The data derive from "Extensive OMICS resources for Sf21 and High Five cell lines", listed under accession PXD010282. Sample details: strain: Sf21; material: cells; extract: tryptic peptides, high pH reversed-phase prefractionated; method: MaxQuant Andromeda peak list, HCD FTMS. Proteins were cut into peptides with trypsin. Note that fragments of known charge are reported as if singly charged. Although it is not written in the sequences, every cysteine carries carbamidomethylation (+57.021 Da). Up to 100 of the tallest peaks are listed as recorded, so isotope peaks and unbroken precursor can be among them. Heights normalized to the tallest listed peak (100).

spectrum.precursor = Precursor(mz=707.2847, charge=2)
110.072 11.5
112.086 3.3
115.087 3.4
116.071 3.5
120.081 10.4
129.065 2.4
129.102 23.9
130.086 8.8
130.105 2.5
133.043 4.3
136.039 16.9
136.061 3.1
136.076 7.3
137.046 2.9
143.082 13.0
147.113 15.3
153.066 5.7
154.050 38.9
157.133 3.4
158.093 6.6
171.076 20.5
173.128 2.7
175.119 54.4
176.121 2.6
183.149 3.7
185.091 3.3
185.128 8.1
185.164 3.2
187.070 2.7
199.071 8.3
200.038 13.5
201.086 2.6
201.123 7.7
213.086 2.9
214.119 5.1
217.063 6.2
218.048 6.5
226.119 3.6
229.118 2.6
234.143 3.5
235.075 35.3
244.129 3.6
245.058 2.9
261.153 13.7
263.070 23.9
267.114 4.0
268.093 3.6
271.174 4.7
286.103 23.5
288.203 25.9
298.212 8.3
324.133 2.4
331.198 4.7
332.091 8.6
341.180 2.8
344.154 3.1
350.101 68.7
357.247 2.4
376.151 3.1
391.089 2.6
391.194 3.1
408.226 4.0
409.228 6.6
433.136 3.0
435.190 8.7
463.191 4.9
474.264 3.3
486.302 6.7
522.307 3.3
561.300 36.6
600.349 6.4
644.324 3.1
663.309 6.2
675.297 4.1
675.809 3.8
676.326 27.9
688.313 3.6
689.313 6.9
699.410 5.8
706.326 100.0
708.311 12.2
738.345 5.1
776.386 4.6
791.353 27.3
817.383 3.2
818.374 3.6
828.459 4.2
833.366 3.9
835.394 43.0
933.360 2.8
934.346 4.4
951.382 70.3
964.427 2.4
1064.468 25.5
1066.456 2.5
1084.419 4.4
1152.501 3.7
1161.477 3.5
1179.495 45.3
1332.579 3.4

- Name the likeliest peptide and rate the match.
  * SM(+15.99)DLCDDSGEIR (confident)

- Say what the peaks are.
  [(112.086, "Imm-R-NH3"), (133.043, "Imm-C(cam)"), (158.093, "y1-NH3"), (171.076, "b2-CH4SO"), (175.119, "y1"), (176.121, "y1 13C"), (187.070, "int GE"), (201.123, "int DL-CO"), (217.063, "b2-H2O"), (229.118, "int DL"), (235.075, "b2"), (263.070, "int M(+15.99)D"), (271.174, "y2-NH3"), (286.103, "b3-CH4SO"), (288.203, "y2"), (332.091, "b3-H2O"), (350.101, "b3"), (376.151, "int M(+15.99)DL"), (391.089, "int CDD"), (435.190, "a4"), (463.191, "b4"), (474.264, "y4"), (561.300, "y5"), (676.326, "y6"), (791.353, "y7"), (951.382, "y8"), (1064.468, "y9"), (1161.477, "y10-H2O"), (1179.495, "y10")]

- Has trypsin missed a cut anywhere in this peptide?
  No, none.

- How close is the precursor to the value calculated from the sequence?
  The computed m/z is 707.2847; the error is therefore 0.0 ppm.

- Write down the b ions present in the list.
  b2, b3 and b4.